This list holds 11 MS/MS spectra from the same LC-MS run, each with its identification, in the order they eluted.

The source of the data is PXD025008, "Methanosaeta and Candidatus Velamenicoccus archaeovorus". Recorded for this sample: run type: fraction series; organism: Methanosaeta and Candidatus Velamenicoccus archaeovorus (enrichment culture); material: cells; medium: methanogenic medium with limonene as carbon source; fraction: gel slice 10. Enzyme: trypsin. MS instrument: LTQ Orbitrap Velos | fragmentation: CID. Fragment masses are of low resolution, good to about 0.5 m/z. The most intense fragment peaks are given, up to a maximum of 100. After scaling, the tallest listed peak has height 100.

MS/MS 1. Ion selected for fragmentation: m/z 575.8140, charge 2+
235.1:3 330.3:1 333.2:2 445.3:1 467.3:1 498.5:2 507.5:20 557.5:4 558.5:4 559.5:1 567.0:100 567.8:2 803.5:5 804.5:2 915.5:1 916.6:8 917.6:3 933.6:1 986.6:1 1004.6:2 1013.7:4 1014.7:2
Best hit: HPITQENIAK
Reliability: 0.99
Precursor error: -0.7 ppm | Backbone bonds with an ion: 5 of 9
Annotated peaks: 235.1 [b2], 330.3 [b3-18], 445.3 [y4], 498.5 [y9-18(2+)], 507.5 [y9(2+)], 567.0 [prec-18(2+)], 915.5 [b8-18], 933.6 [b8], 986.6 [b9-18], 1004.6 [b9], 1013.7 [y9], 1014.7 [y9 13C]

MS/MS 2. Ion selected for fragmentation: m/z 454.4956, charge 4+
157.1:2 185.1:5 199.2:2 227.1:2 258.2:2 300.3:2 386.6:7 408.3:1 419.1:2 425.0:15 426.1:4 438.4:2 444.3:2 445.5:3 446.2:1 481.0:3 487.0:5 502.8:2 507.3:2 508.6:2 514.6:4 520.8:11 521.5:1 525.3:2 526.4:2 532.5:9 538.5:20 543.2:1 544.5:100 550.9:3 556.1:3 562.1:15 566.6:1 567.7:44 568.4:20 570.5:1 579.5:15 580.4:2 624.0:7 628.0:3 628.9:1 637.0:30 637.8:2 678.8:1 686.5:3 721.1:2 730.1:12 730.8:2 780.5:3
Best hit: IAATSVDGSDRPLKEQK
Reliability: 0.99
Precursor error: -0.1 ppm | Backbone bonds with an ion: 9 of 16
Annotated peaks: 157.1 [a2], 185.1 [b2], 386.6 [y10(3+)], 425.0 [y11(3+)], 520.8 [y14(3+)], 532.5 [y4], 538.5 [y15-18(3+)], 544.5 [y15(3+)], 550.9 [y9(2+)], 562.1 [y16-18(3+)], 568.4 [y16(3+)], 579.5 [y10(2+)], 628.0 [y11-18(2+)], 637.0 [y11(2+)], 686.5 [y12(2+)], 730.1 [y13(2+)], 780.5 [y14(2+)]

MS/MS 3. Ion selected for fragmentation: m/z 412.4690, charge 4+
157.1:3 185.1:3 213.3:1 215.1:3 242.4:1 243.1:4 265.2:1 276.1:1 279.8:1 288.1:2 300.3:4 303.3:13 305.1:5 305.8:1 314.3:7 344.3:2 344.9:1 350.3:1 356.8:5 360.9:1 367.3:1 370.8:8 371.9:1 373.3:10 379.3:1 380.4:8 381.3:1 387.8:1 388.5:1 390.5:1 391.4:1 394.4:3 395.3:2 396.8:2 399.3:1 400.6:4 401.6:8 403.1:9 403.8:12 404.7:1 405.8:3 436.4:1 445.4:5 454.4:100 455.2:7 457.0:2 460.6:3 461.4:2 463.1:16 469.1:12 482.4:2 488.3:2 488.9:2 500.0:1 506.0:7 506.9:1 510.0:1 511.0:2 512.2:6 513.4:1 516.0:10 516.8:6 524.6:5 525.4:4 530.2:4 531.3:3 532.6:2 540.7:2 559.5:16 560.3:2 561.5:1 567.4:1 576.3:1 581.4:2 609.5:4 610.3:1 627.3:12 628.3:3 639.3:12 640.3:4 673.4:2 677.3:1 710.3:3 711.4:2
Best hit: IEDATPIPHDGTKPR
Reliability: 0.99
Precursor error: +2.7 ppm | Backbone bonds with an ion: 5 of 14
Annotated peaks: 243.1 [b2], 303.3 [y8(3+)], 373.3 [y10(3+)], 405.8 [y7(2+)], 454.4 [y8(2+)], 463.1 [y13-18(3+)], 469.1 [y13(3+)], 530.2 [b5], 559.5 [y10(2+)], 627.3 [b6], 628.3 [b6 13C]

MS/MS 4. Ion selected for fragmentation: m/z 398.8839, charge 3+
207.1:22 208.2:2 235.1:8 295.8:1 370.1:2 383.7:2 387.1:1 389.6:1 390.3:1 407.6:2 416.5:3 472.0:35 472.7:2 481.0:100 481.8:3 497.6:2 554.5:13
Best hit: SFEQISKVEK
Reliability: 0.90
Precursor error: +0.6 ppm | Backbone bonds with an ion: 3 of 9
Annotated peaks: 207.1 [a2], 235.1 [b2], 370.1 [y9(3+)], 416.5 [y7(2+)], 472.0 [y8-18(2+)], 481.0 [y8(2+)], 554.5 [y9(2+)]

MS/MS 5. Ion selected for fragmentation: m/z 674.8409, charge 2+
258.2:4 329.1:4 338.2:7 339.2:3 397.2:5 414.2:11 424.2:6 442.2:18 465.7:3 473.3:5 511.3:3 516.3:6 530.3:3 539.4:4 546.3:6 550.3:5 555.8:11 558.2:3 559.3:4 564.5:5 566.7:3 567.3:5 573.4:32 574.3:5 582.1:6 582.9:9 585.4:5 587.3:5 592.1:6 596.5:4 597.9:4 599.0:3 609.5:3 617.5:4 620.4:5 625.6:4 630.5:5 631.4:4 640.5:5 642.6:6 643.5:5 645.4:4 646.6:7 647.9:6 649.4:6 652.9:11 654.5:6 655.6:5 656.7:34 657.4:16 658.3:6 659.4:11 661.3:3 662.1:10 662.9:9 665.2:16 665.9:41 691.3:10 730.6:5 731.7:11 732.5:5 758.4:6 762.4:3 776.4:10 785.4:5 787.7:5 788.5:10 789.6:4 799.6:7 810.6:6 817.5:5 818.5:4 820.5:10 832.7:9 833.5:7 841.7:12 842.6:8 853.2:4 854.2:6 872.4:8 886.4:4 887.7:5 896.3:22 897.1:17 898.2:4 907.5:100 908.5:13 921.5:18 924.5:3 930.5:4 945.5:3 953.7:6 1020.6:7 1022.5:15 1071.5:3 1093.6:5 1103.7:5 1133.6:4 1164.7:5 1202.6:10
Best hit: SEM[+15.9949]LSIVGPSGAGK
Reliability: 0.98
Precursor error: -2.3 ppm | Backbone bonds with an ion: 6 of 13
Annotated peaks: 258.2 [y3-17], 516.3 [y6], 546.3 [b5-18], 573.4 [y7], 574.3 [y7 13C], 649.4 [a6], 659.4 [b6-18], 665.9 [prec-18(2+)], 758.4 [b7-18], 776.4 [b7], 785.4 [y9], 872.4 [y10], 930.5 [b9], 1202.6 [b13]

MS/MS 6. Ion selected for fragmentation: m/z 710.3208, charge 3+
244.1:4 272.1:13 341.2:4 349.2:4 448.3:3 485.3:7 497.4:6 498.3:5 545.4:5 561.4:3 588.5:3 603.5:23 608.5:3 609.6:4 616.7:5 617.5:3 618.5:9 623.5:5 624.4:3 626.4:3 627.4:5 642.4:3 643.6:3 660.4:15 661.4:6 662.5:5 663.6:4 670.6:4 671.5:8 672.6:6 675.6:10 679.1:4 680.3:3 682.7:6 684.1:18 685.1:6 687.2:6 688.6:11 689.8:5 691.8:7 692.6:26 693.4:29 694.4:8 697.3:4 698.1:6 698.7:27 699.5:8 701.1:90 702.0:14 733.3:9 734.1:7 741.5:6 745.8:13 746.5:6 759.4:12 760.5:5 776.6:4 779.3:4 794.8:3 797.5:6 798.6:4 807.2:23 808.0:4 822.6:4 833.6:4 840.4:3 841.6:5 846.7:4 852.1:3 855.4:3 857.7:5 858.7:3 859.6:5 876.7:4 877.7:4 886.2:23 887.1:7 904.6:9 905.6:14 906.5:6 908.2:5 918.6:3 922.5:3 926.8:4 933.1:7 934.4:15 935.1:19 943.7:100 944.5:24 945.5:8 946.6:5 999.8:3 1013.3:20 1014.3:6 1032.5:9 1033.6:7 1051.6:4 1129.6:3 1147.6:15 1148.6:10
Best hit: NEDGTFVMGVNEDKYDPAK
Reliability: 0.90
Precursor error: -0.6 ppm | Backbone bonds with an ion: 6 of 18
Annotated peaks: 244.1 [b2], 618.5 [y11(2+)], 684.1 [y12(2+)], 733.3 [y13(2+)], 807.2 [y14(2+)], 886.2 [y16(2+)], 934.4 [b9-17 or y17-18(2+)], 943.7 [y17(2+)]

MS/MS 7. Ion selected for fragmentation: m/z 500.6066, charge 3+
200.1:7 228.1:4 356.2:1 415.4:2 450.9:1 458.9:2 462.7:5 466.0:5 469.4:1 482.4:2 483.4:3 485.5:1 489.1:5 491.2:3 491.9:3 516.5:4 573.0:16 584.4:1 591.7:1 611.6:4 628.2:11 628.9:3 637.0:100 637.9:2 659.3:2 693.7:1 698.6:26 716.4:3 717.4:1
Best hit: NIQIDLEIEKER
Reliability: 0.90
Precursor error: -0.8 ppm | Backbone bonds with an ion: 4 of 11
Annotated peaks: 200.1 [a2], 228.1 [b2], 415.4 [y3-17], 462.7 [y11(3+)], 516.5 [y8(2+)], 573.0 [y9(2+)], 628.2 [y10-18(2+) or y10-17(2+)], 637.0 [y10(2+)]

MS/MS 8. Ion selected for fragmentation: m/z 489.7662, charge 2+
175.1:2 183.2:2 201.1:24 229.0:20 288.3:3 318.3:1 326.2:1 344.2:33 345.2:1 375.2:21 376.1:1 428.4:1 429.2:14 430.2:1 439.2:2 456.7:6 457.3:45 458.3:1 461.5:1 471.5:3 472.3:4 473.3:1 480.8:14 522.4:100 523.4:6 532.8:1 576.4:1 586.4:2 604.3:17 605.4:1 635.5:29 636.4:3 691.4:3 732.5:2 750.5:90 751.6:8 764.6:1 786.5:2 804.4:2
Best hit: DLDIFSLR
Reliability: 0.98
Precursor error: -0.4 ppm | Backbone bonds with an ion: 6 of 7
Annotated peaks: 175.1 [y1], 201.1 [a2], 229.0 [b2], 288.3 [y2], 344.2 [b3], 375.2 [y3], 376.1 [y3 13C], 429.2 [a4], 439.2 [b4-18], 457.3 [b4], 458.3 [b4 13C], 480.8 [prec-18(2+)], 522.4 [y4], 523.4 [y4 13C], 586.4 [b5-18], 604.3 [b5], 605.4 [b5 13C], 635.5 [y5], 636.4 [y5 13C], 691.4 [b6], 750.5 [y6], 751.6 [y6 13C], 786.5 [b7-18], 804.4 [b7]

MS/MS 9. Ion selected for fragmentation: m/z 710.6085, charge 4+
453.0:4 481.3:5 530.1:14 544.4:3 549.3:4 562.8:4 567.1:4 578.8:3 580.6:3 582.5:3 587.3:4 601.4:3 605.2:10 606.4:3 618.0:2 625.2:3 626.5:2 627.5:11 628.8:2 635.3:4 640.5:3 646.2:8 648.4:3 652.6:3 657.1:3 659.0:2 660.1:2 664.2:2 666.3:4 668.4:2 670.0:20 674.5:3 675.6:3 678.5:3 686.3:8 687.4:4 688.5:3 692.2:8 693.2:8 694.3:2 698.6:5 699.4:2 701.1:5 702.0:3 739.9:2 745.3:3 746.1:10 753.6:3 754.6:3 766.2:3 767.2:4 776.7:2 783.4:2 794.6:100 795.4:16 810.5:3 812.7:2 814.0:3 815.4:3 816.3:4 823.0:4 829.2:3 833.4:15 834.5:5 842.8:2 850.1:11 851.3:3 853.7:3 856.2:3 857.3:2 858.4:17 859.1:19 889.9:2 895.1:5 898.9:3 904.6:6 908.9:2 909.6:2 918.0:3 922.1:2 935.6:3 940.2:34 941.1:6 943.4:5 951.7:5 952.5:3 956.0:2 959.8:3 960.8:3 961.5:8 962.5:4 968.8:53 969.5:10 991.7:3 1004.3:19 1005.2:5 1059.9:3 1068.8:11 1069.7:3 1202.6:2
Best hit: AGFDTLVEAGYQPEIAYFEVLHELK
Reliability: 0.90
Precursor error: -2.4 ppm | Backbone bonds with an ion: 8 of 24
Annotated peaks: 530.1 [y13(3+)], 605.2 [b6], 646.2 [y16(3+)], 670.0 [y17(3+)], 746.1 [y12(2+)], 794.6 [y13(2+)], 833.4 [b8], 834.5 [b8 13C], 858.4 [y14(2+)], 940.2 [y15(2+)], 961.5 [b10], 962.5 [b10 13C], 968.8 [y16(2+)], 1004.3 [y17(2+)], 1068.8 [y18(2+)]

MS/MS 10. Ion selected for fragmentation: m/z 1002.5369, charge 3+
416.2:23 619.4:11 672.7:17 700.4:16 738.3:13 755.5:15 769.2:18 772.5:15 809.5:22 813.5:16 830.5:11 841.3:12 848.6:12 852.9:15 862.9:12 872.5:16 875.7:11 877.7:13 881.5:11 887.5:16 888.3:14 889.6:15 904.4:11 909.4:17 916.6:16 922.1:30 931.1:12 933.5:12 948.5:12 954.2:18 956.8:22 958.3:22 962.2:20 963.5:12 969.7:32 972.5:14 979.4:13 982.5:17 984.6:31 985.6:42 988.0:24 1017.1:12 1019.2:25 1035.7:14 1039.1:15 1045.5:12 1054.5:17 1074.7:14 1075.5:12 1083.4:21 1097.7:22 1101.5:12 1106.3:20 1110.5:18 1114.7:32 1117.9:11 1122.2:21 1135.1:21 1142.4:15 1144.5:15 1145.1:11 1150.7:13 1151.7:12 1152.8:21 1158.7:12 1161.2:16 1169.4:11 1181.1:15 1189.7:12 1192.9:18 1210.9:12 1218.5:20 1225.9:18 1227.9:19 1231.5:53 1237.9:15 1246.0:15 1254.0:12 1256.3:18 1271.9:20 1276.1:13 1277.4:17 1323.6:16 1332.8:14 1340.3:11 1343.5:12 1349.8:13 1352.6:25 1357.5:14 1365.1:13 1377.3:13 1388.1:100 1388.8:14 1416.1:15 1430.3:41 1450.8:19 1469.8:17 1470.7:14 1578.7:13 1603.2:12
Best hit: ELTGLADLGVNPGMTPVILINDQVELAGR
Reliability: 0.99
Precursor error: -0.5 ppm | Backbone bonds with an ion: 13 of 28
Annotated peaks: 416.2 [y4], 700.4 [b7], 769.2 [y14(2+)], 772.5 [y7], 813.5 [b8], 887.5 [y8], 962.2 [y18(2+)], 969.7 [b10], 984.6 [y9-17], 1019.2 [y19(2+)], 1114.7 [y10], 1117.9 [b22(2+)], 1227.9 [y11], 1231.5 [b24(2+)], 1237.9 [b13 or y24-18(2+)], 1352.6 [b26(2+)], 1388.1 [b27(2+)], 1469.8 [b15], 1470.7 [b15 13C]

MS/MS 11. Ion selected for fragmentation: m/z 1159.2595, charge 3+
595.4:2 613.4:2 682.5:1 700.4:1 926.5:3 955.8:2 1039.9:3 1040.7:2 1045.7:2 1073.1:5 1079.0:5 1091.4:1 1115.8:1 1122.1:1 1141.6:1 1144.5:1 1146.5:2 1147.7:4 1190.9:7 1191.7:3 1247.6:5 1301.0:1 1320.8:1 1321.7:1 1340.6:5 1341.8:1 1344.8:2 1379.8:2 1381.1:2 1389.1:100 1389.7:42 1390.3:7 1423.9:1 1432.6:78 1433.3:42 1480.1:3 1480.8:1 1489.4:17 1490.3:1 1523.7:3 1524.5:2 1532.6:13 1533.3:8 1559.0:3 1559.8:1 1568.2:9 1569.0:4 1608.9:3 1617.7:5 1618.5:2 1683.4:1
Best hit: IEVASLSPWLAQTVADMLTEGFQEKPKETVSA
Reliability: 0.90
Precursor error: -0.7 ppm | Backbone bonds with an ion: 6 of 31
Annotated peaks: 613.4 [b6], 926.5 [y25(3+)], 1045.7 [y29(3+)], 1190.9 [y22(2+)], 1247.6 [y23(2+)], 1389.1 [y25(2+)], 1432.6 [y26(2+)], 1532.6 [y28(2+) or y14-18], 1568.2 [y29(2+)], 1617.7 [y30(2+)]